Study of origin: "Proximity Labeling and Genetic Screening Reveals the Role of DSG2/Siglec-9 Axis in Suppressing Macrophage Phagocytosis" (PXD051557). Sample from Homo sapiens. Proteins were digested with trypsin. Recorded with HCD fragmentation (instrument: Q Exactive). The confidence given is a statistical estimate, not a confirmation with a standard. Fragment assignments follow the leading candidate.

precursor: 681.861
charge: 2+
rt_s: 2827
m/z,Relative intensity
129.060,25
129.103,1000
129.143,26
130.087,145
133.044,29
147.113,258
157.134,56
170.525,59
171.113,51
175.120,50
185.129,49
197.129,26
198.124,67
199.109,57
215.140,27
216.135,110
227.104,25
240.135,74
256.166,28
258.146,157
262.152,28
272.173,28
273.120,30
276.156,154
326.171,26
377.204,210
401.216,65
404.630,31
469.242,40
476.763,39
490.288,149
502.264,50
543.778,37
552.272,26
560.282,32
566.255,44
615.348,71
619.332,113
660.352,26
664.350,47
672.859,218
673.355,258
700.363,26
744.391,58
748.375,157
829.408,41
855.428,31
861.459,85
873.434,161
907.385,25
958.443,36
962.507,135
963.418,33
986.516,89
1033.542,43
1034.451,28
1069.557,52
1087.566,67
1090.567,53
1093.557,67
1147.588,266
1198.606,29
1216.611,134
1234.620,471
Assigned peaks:
147.113	y1
276.156	y2
377.204	y3
490.288	y4
619.332	y5
748.375	y6
861.459	y7
962.507	y8
1033.542	y9
1090.567	y10
1147.588	y11
1234.620	y12
216.135	b2
401.216	b5
502.264	b6
615.348	b7
744.391	b8
873.434	b9
986.516	b10
1087.566	b11
1216.611	b12
129.103	y1-H2O
130.087	y1-NH3
258.146	y2-H2O
198.124	b2-H2O
199.109	b2-NH3
855.428	b9-H2O
1069.557	b11-H2O
1198.606	b12-H2O
672.859	p-H2O 2+
197.129	int TI-H2O
215.140	int TI
273.120	int SGGA
673.355	p-H2O 2+ isotope
Putative IDs: {"KSGGATIEELTEK": "99%"}
Intensity explained: 82% | Species: Homo sapiens